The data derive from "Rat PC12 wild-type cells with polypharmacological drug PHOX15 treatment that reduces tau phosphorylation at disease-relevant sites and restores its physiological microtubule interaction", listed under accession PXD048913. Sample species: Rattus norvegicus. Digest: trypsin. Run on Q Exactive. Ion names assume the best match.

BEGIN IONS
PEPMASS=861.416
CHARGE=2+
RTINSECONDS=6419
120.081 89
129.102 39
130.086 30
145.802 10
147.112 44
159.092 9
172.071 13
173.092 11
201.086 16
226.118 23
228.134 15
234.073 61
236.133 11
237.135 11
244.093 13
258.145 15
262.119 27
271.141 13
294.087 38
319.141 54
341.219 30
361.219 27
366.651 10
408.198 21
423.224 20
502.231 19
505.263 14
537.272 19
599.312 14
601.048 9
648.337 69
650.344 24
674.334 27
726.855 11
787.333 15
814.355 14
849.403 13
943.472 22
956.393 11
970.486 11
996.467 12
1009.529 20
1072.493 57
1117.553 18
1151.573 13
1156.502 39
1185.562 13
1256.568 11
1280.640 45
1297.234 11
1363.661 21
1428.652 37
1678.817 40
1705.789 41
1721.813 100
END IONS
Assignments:
120.081 → F immonium
1072.493 → b8
147.112 → y1
129.102 → y1-H2O
1428.652 → b11
130.086 → y1-NH3
650.344 → y5
423.224 → y3
537.272 → y4
787.333 → b6
1185.562 → b9
956.393 → b7-NH3
159.092 → W immonium
Peptide call: [+43.0058]-SQQERDWVLNEFK [0.85]
Molecular formula: C75H112N22O25; Monoisotopic mass: 1720.8169 Da; Matched intensity: 29%; Backbone bonds with an ion: 6 of 12